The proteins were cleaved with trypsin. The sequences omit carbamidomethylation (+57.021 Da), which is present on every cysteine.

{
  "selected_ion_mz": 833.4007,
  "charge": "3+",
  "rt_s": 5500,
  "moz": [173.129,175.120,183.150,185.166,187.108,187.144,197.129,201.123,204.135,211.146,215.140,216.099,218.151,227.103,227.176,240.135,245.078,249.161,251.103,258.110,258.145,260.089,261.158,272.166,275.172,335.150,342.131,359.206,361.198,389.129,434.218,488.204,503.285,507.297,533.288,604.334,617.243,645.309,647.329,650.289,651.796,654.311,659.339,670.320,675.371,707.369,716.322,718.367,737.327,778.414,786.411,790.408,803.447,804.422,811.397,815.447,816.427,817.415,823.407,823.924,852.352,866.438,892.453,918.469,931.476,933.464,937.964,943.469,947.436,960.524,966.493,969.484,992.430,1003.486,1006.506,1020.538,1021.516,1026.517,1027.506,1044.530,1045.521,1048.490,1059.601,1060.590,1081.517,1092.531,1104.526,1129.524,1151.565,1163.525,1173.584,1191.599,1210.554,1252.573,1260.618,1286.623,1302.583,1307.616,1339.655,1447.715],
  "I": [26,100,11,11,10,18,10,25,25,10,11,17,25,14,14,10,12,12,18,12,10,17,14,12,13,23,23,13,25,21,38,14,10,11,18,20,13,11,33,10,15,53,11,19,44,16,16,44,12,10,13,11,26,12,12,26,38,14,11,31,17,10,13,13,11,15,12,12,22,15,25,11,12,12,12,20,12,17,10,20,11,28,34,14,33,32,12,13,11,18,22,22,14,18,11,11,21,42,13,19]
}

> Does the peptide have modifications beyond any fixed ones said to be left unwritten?
No reportable modification.

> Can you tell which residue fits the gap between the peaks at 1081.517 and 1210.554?
The distance between the peaks is 129.037, which fits the residue mass of glutamate (E), 129.043.

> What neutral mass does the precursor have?
By the relation M = (m/z − 1.00728) × 3, M is 2497.180 Da.

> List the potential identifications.
SGDEVEVKVTFPEDYQATDLAGK
Est. probability: 0.99

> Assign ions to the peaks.
187.108 -> y2-NH3; 204.135 -> y2; 258.145 -> y3-NH3; 260.089 -> b3; 275.172 -> y3; 342.131 -> PED internal; 389.129 -> b4; 488.204 -> b5; 503.285 -> y5; 604.334 -> y6; 617.243 -> b6; 645.309 -> y12-H2O++; 654.311 -> y12++; 675.371 -> y7; 716.322 -> b7; 786.411 -> y8-NH3; 943.469 -> b9; 966.493 -> y9; 1026.517 -> b10-H2O; 1027.506 -> b10-NH3; 1044.530 -> b10; 1081.517 -> y10; 1173.584 -> b11-H2O; 1191.599 -> b11; 1210.554 -> y11; 1307.616 -> y12
Probably co-isolated: AIVAHIGPSNVWCGEQAAEFVNK (3+, m/z 833.08): 261.158 -> y2; 507.297 -> y4; 778.414 -> y7; 960.524 -> b10; 1059.601 -> b11; 1092.531 -> y10; 1252.573 -> y11